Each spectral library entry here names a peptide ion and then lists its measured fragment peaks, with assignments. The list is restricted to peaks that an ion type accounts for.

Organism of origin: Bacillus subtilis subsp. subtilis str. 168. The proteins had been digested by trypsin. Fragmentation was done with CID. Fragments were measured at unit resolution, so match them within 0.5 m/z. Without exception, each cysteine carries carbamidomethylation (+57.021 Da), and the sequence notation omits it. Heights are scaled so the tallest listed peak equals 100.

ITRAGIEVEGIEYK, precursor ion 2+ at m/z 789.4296
(310.2, 31) = y2+
(371.3, 8) = b3+
(421.3, 27) = y3-H2O+
(439.3, 10) = y3+
(604.4, 6) = y11++
(609.4, 30) = y5+
(610.5, 7) = y5+ iso1
(612.5, 11) = b6+
(682.6, 10) = y12++
(738.5, 16) = y6+
(741.4, 32) = b7+
(742.5, 16) = b7+ iso1
(780.6, 26) = prec-H2O++
(837.5, 13) = y7+
(838.6, 5) = y7+ iso1
(840.6, 16) = b8+
(841.6, 7) = b8+ iso1
(969.6, 51) = b9+
(970.7, 18) = b9+ iso1
(1026.7, 23) = b10+
(1027.7, 9) = b10+ iso1
(1111.7, 16) = a11+
(1136.7, 7) = y10+
(1139.7, 38) = b11+
(1140.8, 21) = b11+ iso1
(1207.8, 8) = y11+
(1268.8, 100) = b12+
(1269.8, 59) = b12+ iso1
(1431.8, 24) = b13+
(1432.9, 14) = b13+ iso1
How sure: 99%

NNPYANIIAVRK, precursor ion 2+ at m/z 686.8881
(303.4, 6) = y2+
(402.4, 3) = y3+
(472.3, 2) = b4-NH3+
(473.4, 14) = y4+
(543.3, 4) = b5-NH3+
(560.3, 8) = b5+
(573.1, 100) = y10++
(586.4, 13) = y5+
(587.4, 3) = y5+ iso1
(657.3, 3) = b6-NH3+
(674.4, 2) = b6+
(699.6, 4) = y6+
(770.4, 5) = b7-NH3+
(771.6, 2) = b7-NH3+ iso1
(787.4, 6) = b7+
(796.6, 2) = y7-NH3+
(813.6, 13) = y7+
(814.6, 7) = y7+ iso1
(883.5, 4) = b8-NH3+
(884.6, 12) = y8+
(885.7, 3) = y8+ iso1
(1047.7, 5) = y9+
(1048.8, 2) = y9+ iso1
(1127.7, 7) = y10-NH3+
(1144.8, 23) = y10+
(1145.9, 15) = y10+ iso1
(1226.7, 4) = b11+
(1227.8, 2) = b11+ iso1
How sure: 99%

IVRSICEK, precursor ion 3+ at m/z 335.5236
(213.1, 3) = b2+
(396.9, 48) = y6++
(436.2, 7) = y3+
(437.4, 2) = y3+ iso1
(446.4, 100) = y7++
How sure: 99%

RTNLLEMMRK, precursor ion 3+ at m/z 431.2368
(147.1, 3) = y1+
(283.2, 18) = y4++
(303.2, 3) = y2+
(338.8, 21) = y5-H2O++
(347.7, 11) = y5++
(372.2, 19) = b3+
(373.3, 4) = b3+ iso1
(485.3, 100) = b4+
(486.3, 20) = b4+ iso1
(565.3, 39) = y4+
(566.3, 14) = y4+ iso1
(573.5, 19) = b9++
(598.4, 25) = b5+
(599.3, 6) = b5+ iso1
(694.3, 57) = y5+
(695.3, 23) = y5+ iso1
(727.5, 18) = b6+
(728.4, 7) = b6+ iso1
(807.5, 4) = y6+
How sure: 99%